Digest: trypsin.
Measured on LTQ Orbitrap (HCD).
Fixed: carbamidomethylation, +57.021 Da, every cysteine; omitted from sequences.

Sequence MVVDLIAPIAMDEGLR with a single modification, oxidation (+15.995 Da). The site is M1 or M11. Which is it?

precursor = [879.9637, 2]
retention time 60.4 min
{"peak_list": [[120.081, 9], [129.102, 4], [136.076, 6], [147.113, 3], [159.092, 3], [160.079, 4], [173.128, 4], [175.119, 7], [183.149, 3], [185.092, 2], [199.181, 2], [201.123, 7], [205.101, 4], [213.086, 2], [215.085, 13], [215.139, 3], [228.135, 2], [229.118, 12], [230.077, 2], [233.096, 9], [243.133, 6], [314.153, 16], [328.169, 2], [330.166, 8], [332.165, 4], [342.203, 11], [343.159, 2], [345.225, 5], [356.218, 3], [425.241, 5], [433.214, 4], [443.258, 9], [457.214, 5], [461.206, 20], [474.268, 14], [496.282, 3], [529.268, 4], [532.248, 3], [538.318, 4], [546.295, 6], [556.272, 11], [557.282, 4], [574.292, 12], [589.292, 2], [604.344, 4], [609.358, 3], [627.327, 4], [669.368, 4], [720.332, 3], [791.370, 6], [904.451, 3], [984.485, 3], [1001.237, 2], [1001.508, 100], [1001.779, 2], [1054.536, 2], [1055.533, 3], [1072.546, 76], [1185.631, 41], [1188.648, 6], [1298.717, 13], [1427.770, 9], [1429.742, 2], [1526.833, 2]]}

Assigned site M1: M(+15.99)VVDLIAPIAMDEGLR. Evidence: y9 at 1001.508, y10 at 1072.546 and y11 at 1185.631. Fits M1. Does not fit M11.

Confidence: high
Peaks accounted for: {"y9": 1001.508, "y10": 1072.546, "y11": 1185.631, "b4": 461.206, "y4": 474.268, "y12": 1298.717, "internal-DL": 229.118, "b5": 574.292, "internal-DLI": 342.203, "b5-H2O": 556.272, "y1": 175.119, "internal-DL-CO": 201.123, "a5": 546.295, "y7": 791.370, "y3": 345.225, "a4": 433.214, "b6-H2O": 669.368, "y8": 904.451, "y6": 720.332, "y9-NH3": 984.485, "y10-NH3": 1055.533, "y5": 589.292, "b3-H2O": 328.169, "y10-H2O": 1054.536}